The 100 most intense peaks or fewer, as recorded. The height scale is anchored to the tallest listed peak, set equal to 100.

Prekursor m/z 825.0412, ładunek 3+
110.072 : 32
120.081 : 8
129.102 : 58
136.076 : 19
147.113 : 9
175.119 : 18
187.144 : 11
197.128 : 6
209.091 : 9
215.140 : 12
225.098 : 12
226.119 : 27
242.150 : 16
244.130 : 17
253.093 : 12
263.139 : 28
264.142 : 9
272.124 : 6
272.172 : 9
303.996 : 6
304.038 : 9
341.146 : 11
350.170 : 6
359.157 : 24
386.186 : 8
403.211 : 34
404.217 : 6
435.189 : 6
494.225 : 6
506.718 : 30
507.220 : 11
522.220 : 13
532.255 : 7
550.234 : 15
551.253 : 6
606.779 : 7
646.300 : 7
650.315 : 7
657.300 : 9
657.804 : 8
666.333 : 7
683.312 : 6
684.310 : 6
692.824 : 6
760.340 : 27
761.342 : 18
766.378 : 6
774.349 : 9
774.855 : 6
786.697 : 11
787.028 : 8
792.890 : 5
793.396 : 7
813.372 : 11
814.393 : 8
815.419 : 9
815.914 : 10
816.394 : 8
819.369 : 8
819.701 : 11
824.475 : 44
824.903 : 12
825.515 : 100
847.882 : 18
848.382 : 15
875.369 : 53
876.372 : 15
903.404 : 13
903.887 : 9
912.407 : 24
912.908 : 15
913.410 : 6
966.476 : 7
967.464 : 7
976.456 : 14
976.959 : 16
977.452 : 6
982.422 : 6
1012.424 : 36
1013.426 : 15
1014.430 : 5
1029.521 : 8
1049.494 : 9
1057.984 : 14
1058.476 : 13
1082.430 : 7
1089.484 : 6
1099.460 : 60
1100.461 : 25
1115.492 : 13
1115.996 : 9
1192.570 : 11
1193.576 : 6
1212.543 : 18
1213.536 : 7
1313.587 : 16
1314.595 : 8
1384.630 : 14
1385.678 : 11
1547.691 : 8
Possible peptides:
1. DKDYKEFYATLSHDNNEPMR (0.99)
Mods: none
Chemical formula: C107H157N29O37S
Monoisotopic mass: 2472.1016 Da
Error: +0.1 ppm
Intensity explained: 64%
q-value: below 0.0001
Protein match: Chaperone protein HtpG (htpG, A0AAI8MM16)
Location: 252-271
Taxon: Helicobacter cinaedi
Residues whose order the peaks leave open: P18-M19
Interpreted peaks: 175.119 -> y1 +R; 403.211 -> y3 +PM; 532.255 -> y4 +E; 646.300 -> y5 +N; 760.340 -> y6 +N; 875.369 -> y7 +D; 1012.424 -> y8 +H; 506.718 -> y8(2+); 1099.460 -> y9 +S; 550.234 -> y9(2+); 1212.543 -> y10 +L; 606.779 -> y10(2+); 1313.587 -> y11 +T; 657.300 -> y11(2+); 1384.630 -> y12 +A; 692.824 -> y12(2+); 1547.691 -> y13 +Y; 774.349 -> y13(2+); 847.882 -> y14(2+) +F; 912.407 -> y15(2+) +E; 976.456 -> y16(2+) +K; 1057.984 -> y17(2+) +Y; 1115.492 -> y18(2+) +D; 786.697 -> y19(3+) +K; 244.130 -> b2 +DK; 359.157 -> b3 +D; 522.220 -> b4 +Y; 650.315 -> b5 +K; 1089.484 -> b8 +EFY; 386.186 -> y3-NH3; 1082.430 -> y9-NH3; 903.404 -> y15-H2O(2+); 903.887 -> y15-NH3(2+); 226.119 -> b2-H2O; 341.146 -> b3-H2O; 494.225 -> a4; 187.144 -> internal TL-CO; 197.128 -> internal TL-H2O; 215.140 -> internal TL; 225.098 -> internal SH; 253.093 -> internal HD; 110.072 -> immonium H; 120.081 -> immonium F; 136.076 -> immonium Y; 404.217 -> y3 iso1; 507.220 -> y8(2+) iso1; 657.804 -> y11(2+) iso1; 761.342 -> y6 iso1; 774.855 -> y13(2+) iso1; 787.028 -> y19(3+) iso1; 848.382 -> y14(2+) iso1; 876.372 -> y7 iso1; 912.908 -> y15(2+) iso1; 913.410 -> y15(2+) iso2; 976.959 -> y16(2+) iso1; 1013.426 -> y8 iso1; 1014.430 -> y8 iso2; 1100.461 -> y9 iso1; 1115.996 -> y18(2+) iso1; 1213.536 -> y10 iso1; 1314.595 -> y11 iso1

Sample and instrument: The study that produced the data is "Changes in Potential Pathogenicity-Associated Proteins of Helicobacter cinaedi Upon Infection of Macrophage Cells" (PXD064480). Sample source (organism): Helicobacter cinaedi CCUG 18818 = ATCC BAA-847. Conditions of this sample: strain: ATCC BAA-847. The protease here was trypsin. Note that the instrument was Q Exactive HF.